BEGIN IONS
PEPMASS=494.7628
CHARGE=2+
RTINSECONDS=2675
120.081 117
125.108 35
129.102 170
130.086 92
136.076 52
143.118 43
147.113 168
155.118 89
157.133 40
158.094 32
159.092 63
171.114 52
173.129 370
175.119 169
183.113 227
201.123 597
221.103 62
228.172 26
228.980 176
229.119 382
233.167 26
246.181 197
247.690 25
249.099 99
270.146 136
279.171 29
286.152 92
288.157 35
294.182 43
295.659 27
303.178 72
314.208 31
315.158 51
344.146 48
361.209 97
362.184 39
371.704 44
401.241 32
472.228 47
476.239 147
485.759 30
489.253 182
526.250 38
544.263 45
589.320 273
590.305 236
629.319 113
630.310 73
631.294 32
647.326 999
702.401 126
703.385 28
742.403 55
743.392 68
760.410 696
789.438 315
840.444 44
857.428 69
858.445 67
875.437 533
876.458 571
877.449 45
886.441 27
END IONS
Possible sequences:
1. LDLGTWQR (0.99)
Modifications: none | Precursor mass error: -2.8 ppm | Matched intensity: 52% | Backbone bonds with an ion: 7 of 7 | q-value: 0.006 | Precursor neutral mass: 987.511 Da | Stretches of unproven order: none
Ion assignments:
* 143.118 = int(LG-CO)
* 158.094 = y1-NH3+
* 159.092 = immonium W
* 171.114 = int(LG)
* 175.119 = y1+
* 201.123 = a2+
* 229.119 = b2+
* 286.152 = y2-NH3+
* 295.659 = y4++
* 303.178 = y2+
* 314.208 = a3+
* 315.158 = y5-H2O++
* 371.704 = y6-H2O++
* 472.228 = y3-NH3+
* 485.759 = precursor-H2O++
* 489.253 = y3+
* 590.305 = y4+
* 629.319 = y5-H2O+
* 647.326 = y5+
* 742.403 = y6-H2O+
* 760.410 = y6+
* 857.428 = y7-H2O+
* 875.437 = y7+

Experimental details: Sample conditions: organism: Metallosphaera javensis and Candidatus Micrarchaeota ARM-1; material: whole cells; treatment: co-culture with symbiont ARM-1. The enzyme used for digestion was trypsin. Instrument: Orbitrap Exploris 480; fragmentation: HCD.